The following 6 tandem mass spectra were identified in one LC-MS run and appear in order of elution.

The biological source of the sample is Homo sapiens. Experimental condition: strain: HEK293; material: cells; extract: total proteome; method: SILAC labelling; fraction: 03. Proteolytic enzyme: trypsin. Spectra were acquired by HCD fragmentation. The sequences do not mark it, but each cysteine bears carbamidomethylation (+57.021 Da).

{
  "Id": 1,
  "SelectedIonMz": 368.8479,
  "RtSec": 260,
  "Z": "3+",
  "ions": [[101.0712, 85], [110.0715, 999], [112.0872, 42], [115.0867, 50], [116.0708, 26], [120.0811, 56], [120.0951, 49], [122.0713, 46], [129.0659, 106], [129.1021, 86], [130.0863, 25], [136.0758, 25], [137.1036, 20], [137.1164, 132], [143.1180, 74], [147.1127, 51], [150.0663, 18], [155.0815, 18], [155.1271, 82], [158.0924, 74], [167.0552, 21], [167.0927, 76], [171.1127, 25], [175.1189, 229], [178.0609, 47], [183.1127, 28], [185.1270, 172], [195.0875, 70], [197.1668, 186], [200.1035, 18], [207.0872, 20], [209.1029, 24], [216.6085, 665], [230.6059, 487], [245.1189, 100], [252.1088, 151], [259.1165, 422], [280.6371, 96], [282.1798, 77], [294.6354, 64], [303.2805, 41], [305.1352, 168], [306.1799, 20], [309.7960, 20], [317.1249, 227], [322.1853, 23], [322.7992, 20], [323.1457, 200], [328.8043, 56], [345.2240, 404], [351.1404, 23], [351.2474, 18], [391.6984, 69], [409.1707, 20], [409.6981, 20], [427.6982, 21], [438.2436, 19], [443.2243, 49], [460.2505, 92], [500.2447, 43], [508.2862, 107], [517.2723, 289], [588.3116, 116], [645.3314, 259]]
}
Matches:
1. HNAHGAGN(+0.98)GLR, probability 0.99
Matched intensity: 63%
Protein match: Protein phosphatase 1B (PPM1B, O75688)
Observed mass: 1103.522 Da
Ion assignments: {"101.0712": "GA-CO internal", "110.0715": "imm. H", "112.0872": "imm. R-NH3", "129.0659": "GA internal", "143.1180": "GL-CO internal", "158.0924": "y1-NH3", "167.0927": "HG-CO internal", "171.1127": "GL internal", "175.1189": "y1", "195.0875": "HG internal", "209.1029": "AH internal", "230.6059": "b4^2+", "252.1088": "b2", "259.1165": "b5^2+", "294.6354": "b6^2+", "305.1352": "b3-H2O", "323.1457": "b3", "345.2240": "y3", "391.6984": "y8^2+", "409.1707": "b9^2+", "443.2243": "y4-NH3", "460.2505": "y4", "500.2447": "y5-NH3", "517.2723": "y5", "588.3116": "y6", "645.3314": "y7"}

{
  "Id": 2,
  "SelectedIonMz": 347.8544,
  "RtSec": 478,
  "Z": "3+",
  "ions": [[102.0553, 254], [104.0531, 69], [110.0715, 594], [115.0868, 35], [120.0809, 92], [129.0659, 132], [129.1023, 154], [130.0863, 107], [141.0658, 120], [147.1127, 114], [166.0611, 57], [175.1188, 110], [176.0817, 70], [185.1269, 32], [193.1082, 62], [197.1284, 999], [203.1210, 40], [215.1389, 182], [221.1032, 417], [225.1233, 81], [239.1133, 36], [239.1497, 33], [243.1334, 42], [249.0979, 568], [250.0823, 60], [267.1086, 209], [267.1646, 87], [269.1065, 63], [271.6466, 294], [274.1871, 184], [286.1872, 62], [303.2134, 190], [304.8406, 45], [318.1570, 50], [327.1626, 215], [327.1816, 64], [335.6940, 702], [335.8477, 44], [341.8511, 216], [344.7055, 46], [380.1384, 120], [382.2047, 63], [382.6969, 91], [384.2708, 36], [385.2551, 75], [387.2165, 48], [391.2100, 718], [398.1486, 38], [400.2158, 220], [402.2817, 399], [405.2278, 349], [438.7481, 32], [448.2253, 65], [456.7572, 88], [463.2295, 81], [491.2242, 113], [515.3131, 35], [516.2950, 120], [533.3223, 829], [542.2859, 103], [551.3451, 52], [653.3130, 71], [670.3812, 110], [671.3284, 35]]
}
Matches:
1. ELEHMVRK, probability 0.99
Matched intensity: 63%
Protein match: D-aminoacyl-tRNA deacylase 1 (DTD1, Q8TEA8)
Observed mass: 1040.541 Da
Ion assignments: {"102.0553": "a1", "104.0531": "imm. M", "110.0715": "imm. H", "129.1023": "y1-H2O", "130.0863": "y1-NH3", "147.1127": "y1", "215.1389": "a2", "225.1233": "b2-H2O", "239.1133": "EH-CO internal", "243.1334": "b2", "249.0979": "EH-H2O internal", "267.1086": "EH internal", "267.1646": "y4^2+", "269.1065": "HM internal", "286.1872": "y2-NH3", "303.2134": "y2", "304.8406": "y7^3+", "327.1816": "y5-NH3^2+", "335.6940": "y5^2+", "341.8511": "precursor-H2O^3+", "380.1384": "EHM-H2O internal", "384.2708": "y3-H2O", "385.2551": "y3-NH3", "387.2165": "MVR internal", "391.2100": "y6-H2O^2+", "398.1486": "EHM internal", "400.2158": "y6^2+", "402.2817": "y3", "448.2253": "b7^2+", "456.7572": "y7^2+", "491.2242": "b4-H2O", "515.3131": "y4-H2O", "516.2950": "y4-NH3", "533.3223": "y4", "670.3812": "y5"}

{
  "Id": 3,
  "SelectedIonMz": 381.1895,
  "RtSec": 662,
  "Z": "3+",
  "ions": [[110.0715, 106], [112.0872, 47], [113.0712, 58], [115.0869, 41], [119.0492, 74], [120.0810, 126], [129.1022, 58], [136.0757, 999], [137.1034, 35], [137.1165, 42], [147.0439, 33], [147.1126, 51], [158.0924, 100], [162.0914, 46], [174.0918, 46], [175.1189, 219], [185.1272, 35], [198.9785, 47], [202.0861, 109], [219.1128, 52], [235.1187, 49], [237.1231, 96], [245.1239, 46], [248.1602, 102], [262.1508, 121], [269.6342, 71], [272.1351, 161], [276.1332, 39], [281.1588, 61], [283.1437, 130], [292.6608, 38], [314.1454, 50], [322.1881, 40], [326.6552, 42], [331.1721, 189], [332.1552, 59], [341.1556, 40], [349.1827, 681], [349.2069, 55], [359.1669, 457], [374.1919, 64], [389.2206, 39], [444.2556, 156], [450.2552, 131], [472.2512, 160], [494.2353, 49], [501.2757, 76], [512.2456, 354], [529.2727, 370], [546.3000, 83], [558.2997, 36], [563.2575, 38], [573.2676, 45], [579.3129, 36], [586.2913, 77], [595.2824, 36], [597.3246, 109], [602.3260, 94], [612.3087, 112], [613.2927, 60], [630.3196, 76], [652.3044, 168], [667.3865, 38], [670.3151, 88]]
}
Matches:
1. RDSLGTYSSR, probability 0.99
Matched intensity: 68%
Protein match: 182 kDa tankyrase-1-binding protein (TNKS1BP1, Q9C0C2)
Observed mass: 1140.547 Da
Ion assignments: {"112.0872": "imm. R-NH3", "136.0757": "imm. Y", "158.0924": "y1-NH3", "175.1189": "y1", "245.1239": "y2-NH3", "262.1508": "y2", "272.1351": "b2", "326.6552": "y6-H2O^2+", "331.1721": "a3", "332.1552": "y3-NH3", "341.1556": "b3-H2O", "349.1827": "y3", "359.1669": "b3", "444.2556": "a4", "472.2512": "b4", "494.2353": "y4-H2O", "501.2757": "a5", "512.2456": "y4", "529.2727": "b5", "595.2824": "y5-H2O", "602.3260": "a6", "612.3087": "b6-H2O", "613.2927": "y5", "630.3196": "b6", "652.3044": "y6-H2O", "670.3151": "y6"}

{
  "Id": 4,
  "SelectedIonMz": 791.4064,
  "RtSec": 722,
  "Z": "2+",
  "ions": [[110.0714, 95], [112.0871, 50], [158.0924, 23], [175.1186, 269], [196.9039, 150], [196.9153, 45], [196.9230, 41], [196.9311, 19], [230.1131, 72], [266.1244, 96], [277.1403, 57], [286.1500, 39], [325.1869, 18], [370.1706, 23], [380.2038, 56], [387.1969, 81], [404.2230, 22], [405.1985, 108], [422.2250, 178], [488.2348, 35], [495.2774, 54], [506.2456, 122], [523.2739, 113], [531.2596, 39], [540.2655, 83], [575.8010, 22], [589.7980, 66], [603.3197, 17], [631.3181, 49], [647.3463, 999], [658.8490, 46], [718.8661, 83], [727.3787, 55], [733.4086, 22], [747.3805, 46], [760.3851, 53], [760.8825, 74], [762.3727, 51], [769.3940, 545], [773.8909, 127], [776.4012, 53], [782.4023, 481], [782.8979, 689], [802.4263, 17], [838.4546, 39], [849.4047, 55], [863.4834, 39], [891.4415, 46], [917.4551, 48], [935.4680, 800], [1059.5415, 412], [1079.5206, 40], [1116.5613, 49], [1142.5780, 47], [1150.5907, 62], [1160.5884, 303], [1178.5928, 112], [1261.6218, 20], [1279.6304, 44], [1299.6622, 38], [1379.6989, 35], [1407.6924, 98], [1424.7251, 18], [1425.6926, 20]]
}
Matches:
1. AGHRTPLSDSGVTQR, probability 0.99
Matched intensity: 80%
Protein match: tRNA N6-adenosine threonylcarbamoyltransferase (OSGEP, Q9NPF4)
Observed mass: 1580.798 Da
Ion assignments: {"110.0714": "imm. H", "112.0871": "imm. R-NH3", "158.0924": "y1-NH3", "175.1186": "y1", "230.1131": "TQ internal", "266.1244": "b3", "286.1500": "y2-NH3", "387.1969": "y3-NH3", "404.2230": "y3", "405.1985": "b4-NH3", "422.2250": "b4", "495.2774": "a5", "506.2456": "b5-NH3", "523.2739": "b5", "531.2596": "b11-H2O^2+", "540.2655": "b11^2+", "589.7980": "b12^2+", "631.3181": "b13-H2O^2+", "647.3463": "y6", "658.8490": "y12^2+", "718.8661": "y13-NH3^2+", "727.3787": "y13^2+", "733.4086": "b7", "747.3805": "y14-NH3^2+", "762.3727": "y7", "782.4023": "precursor-H2O^2+", "782.8979": "precursor-NH3^2+", "802.4263": "b8-H2O", "849.4047": "y8", "917.4551": "b9-H2O", "935.4680": "b9", "1059.5415": "y10", "1079.5206": "b11", "1142.5780": "y11-H2O", "1150.5907": "a12", "1160.5884": "y11", "1178.5928": "b12", "1261.6218": "b13-H2O", "1279.6304": "b13", "1299.6622": "y12-NH3", "1379.6989": "a14", "1407.6924": "b14"}

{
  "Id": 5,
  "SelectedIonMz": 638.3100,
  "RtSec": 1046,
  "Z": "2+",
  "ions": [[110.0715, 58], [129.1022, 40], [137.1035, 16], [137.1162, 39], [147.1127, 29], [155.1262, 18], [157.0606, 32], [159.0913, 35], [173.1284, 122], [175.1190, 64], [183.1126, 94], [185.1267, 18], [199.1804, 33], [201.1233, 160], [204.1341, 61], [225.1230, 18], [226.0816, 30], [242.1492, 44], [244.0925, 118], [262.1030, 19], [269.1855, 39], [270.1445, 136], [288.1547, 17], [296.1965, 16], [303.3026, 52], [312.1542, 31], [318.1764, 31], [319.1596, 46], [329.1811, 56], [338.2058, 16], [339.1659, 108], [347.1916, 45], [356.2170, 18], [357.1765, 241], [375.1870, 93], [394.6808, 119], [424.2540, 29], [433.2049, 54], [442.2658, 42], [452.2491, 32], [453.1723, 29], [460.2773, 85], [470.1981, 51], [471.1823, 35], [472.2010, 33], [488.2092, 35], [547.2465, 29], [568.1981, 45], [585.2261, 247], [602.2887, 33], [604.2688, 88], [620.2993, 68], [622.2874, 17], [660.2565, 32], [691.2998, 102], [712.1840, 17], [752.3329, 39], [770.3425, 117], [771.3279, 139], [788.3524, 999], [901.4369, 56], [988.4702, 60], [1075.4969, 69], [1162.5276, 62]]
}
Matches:
1. ISSSLPSGNNN(+0.98)GK, probability 0.85
2. ISSSLPSGNN(+0.98)NGK, probability 0.10
Matched intensity: 72%
Protein match: Integrator complex subunit 12 (INTS12, Q96CB8)
Observed mass: 1274.605 Da
Ion assignments under the best match: {"129.1022": "y1-H2O", "147.1127": "y1", "173.1284": "a2", "183.1126": "b2-H2O", "201.1233": "b2", "204.1341": "y2", "244.0925": "SSS-H2O internal", "262.1030": "SSS internal", "270.1445": "b3-H2O", "288.1547": "b3", "319.1596": "y3", "347.1916": "a4", "357.1765": "b4-H2O", "375.1870": "b4", "394.6808": "y8^2+", "433.2049": "y4", "470.1981": "PSGNN internal", "547.2465": "y5", "585.2261": "PSGNNN(+0.98) internal", "604.2688": "y6", "691.2998": "y7", "770.3425": "y8-H2O", "771.3279": "y8-NH3", "788.3524": "y8", "901.4369": "y9", "988.4702": "y10", "1075.4969": "y11", "1162.5276": "y12"}

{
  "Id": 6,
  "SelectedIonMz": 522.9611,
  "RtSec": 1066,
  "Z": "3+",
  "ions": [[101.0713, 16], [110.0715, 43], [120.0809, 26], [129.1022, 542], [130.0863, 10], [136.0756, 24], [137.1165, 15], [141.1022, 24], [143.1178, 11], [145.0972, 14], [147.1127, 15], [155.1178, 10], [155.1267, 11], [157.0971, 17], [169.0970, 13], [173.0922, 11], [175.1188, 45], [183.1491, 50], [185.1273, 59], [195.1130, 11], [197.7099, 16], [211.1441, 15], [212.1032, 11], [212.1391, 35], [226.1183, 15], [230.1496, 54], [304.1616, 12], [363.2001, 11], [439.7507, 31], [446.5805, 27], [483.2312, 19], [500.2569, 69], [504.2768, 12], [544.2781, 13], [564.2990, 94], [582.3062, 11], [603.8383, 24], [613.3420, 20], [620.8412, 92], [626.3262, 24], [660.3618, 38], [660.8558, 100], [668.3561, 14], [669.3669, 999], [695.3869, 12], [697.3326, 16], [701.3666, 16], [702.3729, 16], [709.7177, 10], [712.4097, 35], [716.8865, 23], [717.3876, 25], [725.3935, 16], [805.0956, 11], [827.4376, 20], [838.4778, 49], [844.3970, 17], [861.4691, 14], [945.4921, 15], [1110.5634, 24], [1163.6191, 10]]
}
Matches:
1. TKPLGSRDVLPNNR, probability 0.99
Matched intensity: 58%
Protein match: Tripeptidyl-peptidase 2 (TPP2, P29144)
Observed mass: 1565.861 Da
Ion assignments: {"175.1188": "y1", "183.1491": "PL-CO internal", "211.1441": "PL internal", "212.1032": "PN internal", "212.1391": "b2-H2O", "230.1496": "b2", "446.5805": "y12^3+", "483.2312": "y4-NH3", "500.2569": "y4", "564.2990": "y10^2+", "613.3420": "y5", "620.8412": "y11^2+", "626.3262": "PLGSRD internal", "660.3618": "y12-H2O^2+", "660.8558": "y12-NH3^2+", "669.3669": "y12^2+", "695.3869": "y6-NH3", "712.4097": "y6", "827.4376": "y7", "1110.5634": "y10-NH3"}